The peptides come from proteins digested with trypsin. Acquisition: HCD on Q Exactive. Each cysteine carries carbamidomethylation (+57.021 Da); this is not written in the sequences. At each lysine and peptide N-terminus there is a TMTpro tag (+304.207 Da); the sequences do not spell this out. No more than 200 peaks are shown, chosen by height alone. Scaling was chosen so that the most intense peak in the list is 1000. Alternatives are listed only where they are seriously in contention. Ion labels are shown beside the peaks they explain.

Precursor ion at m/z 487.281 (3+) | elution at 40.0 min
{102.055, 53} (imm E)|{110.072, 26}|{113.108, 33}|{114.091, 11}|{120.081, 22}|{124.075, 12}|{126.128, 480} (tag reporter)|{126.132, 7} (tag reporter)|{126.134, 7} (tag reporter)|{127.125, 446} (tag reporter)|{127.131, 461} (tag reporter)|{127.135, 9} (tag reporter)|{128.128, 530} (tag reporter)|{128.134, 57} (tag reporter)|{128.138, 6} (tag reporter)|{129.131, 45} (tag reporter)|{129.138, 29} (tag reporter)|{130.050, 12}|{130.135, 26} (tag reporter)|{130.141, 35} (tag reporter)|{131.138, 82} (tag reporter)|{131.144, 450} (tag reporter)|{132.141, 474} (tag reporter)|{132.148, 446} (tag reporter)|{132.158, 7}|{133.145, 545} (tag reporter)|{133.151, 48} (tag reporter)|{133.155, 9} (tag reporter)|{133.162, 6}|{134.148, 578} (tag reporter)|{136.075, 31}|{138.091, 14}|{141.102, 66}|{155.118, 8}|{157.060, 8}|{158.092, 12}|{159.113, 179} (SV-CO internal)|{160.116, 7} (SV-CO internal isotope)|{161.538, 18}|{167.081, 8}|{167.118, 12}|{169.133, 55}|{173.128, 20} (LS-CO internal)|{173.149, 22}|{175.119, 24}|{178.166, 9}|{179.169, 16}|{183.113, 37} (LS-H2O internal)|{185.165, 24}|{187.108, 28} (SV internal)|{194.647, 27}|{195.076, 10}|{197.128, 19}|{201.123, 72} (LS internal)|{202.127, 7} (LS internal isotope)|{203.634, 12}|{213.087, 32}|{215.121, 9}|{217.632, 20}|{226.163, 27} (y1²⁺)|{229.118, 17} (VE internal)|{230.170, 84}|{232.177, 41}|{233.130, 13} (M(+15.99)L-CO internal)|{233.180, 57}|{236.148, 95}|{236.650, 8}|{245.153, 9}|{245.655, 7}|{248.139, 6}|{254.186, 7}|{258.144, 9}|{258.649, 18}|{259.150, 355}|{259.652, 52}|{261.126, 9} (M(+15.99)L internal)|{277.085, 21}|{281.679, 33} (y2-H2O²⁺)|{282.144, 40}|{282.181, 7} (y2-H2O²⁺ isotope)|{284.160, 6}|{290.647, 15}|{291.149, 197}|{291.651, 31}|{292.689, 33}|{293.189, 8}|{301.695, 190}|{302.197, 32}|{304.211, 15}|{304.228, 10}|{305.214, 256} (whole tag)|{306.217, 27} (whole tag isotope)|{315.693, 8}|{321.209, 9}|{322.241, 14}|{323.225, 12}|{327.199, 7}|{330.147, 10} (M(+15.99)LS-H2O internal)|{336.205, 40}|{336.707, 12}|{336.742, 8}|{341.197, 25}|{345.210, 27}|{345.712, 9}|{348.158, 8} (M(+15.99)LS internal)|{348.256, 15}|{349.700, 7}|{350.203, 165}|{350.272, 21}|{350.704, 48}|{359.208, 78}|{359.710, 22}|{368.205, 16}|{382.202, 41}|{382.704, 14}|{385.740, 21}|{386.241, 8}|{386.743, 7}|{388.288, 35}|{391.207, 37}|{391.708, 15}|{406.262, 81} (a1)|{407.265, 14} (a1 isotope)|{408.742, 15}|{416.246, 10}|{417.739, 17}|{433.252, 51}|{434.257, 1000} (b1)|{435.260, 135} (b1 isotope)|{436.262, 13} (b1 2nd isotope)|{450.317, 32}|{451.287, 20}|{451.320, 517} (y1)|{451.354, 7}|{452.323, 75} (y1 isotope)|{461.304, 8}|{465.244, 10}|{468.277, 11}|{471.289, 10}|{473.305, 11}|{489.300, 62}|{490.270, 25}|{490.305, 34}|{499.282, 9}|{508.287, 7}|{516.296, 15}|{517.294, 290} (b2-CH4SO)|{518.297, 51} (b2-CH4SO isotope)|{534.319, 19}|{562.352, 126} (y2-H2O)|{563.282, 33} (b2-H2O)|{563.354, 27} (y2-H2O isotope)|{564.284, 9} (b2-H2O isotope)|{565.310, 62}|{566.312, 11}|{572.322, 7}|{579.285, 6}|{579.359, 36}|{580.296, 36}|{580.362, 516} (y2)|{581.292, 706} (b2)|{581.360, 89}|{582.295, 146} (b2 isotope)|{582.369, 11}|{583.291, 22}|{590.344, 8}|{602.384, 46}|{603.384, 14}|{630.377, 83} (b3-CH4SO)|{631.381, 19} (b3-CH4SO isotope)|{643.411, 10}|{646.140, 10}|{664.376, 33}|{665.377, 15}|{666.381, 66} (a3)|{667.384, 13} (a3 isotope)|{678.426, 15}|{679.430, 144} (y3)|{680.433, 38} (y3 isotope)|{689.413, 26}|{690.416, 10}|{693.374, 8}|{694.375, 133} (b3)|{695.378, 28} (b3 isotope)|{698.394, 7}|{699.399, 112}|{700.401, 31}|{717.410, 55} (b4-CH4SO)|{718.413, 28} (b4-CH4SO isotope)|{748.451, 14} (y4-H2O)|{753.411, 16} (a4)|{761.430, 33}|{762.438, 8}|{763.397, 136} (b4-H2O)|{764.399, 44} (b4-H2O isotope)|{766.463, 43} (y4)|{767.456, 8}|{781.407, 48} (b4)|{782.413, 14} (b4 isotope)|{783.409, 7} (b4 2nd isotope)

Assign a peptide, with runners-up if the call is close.
EM(+15.99)LSVEK (99%)

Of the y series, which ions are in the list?
y1, y2, y3 and y4.